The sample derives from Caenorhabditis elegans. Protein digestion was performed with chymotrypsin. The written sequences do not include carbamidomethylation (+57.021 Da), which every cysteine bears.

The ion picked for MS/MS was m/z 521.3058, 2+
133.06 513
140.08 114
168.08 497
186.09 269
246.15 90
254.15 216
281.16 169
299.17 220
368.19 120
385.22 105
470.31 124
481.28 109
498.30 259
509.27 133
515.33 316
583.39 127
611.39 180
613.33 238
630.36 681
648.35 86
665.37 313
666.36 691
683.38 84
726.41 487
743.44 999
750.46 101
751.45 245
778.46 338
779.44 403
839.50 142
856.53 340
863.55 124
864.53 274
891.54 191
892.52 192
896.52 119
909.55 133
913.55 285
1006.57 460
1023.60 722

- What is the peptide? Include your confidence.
  QGILDRLIN - confident, 99%

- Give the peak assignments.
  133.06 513 y1
140.08 114 ?
168.08 497 b2-H2O
186.09 269 b2
246.15 90 y2
254.15 216 ?
281.16 169 b3-H2O
299.17 220 b3
368.19 120 ?
385.22 105 internal LDR
470.31 124 ?
481.28 109 ?
498.30 259 y4-NH3
509.27 133 b5-H2O
515.33 316 y4
583.39 127 ?
611.39 180 ?
613.33 238 y5-NH3
630.36 681 y5
648.35 86 ?
665.37 313 b6-H2O
666.36 691 b6-NH3
683.38 84 b6
726.41 487 y6-NH3
743.44 999 y6
750.46 101 ?
751.45 245 ?
778.46 338 b7-H2O
779.44 403 b7-NH3
839.50 142 y7-NH3
856.53 340 y7
863.55 124 ?
864.53 274 ?
891.54 191 b8-H2O
892.52 192 b8-NH3
896.52 119 y8-NH3
909.55 133 b8
913.55 285 y8
1006.57 460 ?
1023.60 722 ?

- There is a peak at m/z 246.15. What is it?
  The ion y2 accounts for m/z 246.15: the last 2 residues (IN), charge 1+.

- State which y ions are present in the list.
  y1, y2, y4, y5, y6, y7 and y8.

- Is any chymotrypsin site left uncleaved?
  Count: 2. Location: after L4 and L7.

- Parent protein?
  ATP-dependent RNA helicase cgh-1 (cgh-1, Q95YF3), residues 203 to 211.